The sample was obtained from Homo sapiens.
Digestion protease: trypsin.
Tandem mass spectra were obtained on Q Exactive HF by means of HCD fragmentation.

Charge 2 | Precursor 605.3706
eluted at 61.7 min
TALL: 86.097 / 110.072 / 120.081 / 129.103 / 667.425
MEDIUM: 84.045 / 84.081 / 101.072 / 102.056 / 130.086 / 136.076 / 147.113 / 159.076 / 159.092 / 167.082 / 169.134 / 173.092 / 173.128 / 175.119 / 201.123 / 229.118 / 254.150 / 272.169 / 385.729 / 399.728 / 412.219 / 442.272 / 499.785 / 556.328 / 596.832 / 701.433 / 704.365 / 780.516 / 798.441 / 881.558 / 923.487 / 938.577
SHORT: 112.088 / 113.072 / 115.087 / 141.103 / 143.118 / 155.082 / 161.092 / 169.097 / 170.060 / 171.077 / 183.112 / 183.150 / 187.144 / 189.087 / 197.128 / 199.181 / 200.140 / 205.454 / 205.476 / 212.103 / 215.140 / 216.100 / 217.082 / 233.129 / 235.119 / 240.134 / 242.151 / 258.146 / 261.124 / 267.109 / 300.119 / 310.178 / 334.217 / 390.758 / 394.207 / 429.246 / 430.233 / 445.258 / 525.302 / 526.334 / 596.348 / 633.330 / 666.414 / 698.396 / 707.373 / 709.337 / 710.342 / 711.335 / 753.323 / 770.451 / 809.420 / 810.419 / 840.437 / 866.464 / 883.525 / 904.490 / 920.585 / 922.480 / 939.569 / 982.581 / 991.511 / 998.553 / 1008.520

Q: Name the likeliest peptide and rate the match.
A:
1) ASLGTLPLGKPR [very high]

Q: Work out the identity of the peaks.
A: immonium K-NH3 (84.081) | immonium L/I (86.097) | immonium R-NH3 (112.088) | b2 (159.076) | y1 (175.119) | internal-SLG-H2O (240.134) | b3-H2O (254.150) | internal-SLG (258.146) | y2 (272.169) | y6++ (334.217) | y7++ (390.758) | b5-H2O (412.219) | b5 (430.233) | b6-H2O (525.302) | y10++ (526.334) | y6 (667.425) | y7 (780.516) | y8 (881.558) | b10 (938.577)